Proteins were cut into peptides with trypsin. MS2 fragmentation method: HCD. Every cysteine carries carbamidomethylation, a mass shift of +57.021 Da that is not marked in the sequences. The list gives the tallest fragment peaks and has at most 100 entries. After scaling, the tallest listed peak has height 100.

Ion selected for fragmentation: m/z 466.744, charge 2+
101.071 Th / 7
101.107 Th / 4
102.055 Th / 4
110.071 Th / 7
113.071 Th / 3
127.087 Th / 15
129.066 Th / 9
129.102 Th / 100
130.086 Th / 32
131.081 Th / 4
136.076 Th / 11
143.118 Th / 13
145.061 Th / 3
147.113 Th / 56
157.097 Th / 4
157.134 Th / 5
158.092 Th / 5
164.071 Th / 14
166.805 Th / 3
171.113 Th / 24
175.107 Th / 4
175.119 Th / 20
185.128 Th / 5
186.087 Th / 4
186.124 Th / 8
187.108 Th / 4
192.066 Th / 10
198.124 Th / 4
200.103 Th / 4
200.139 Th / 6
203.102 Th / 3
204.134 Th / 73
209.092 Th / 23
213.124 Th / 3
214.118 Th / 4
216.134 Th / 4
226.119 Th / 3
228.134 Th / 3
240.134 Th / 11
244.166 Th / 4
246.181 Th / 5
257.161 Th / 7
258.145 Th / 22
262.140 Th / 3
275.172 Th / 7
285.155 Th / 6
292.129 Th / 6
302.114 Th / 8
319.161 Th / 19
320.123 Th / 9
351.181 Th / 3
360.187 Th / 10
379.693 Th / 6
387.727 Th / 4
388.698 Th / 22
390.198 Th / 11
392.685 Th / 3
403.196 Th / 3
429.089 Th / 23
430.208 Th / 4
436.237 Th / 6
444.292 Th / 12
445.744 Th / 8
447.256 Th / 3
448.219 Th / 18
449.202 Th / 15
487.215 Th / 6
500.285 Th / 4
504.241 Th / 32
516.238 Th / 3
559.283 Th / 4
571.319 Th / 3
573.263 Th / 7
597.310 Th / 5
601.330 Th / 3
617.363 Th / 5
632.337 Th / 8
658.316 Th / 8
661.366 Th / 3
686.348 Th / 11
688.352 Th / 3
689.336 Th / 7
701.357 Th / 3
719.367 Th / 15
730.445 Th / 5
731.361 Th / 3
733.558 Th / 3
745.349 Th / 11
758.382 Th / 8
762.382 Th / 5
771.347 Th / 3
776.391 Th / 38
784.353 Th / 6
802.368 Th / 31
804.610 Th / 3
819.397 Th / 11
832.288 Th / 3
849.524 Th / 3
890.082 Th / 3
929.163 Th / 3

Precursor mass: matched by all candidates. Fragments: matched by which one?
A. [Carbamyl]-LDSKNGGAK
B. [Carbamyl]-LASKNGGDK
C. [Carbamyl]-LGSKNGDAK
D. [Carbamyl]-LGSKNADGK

Candidate D. Matches among the b and y ions: 7 for A, 7 for B, 10 for C and 12 for D.

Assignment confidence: very high, 99%
Peak annotations:
a1 129.10
y2 204.13
y1 147.11
y8 776.39
y1-NH3 130.09
y5 504.24
y8^2+ 388.70
y3 319.16
y7 719.37
y4 390.20
y7^2+ 360.19
a2 186.12
y6 632.34
y8-H2O 758.38
y5-NH3 487.22
y8-H2O^2+ 379.69
int NA-CO 158.09
immonium K 101.11
y2-NH3 187.11
b1 157.10
int SK 216.13
int SK-H2O 198.12
int NA 186.09
b2 214.12
y7-H2O^2+ 351.18
int GS 145.06
y7-H2O 701.36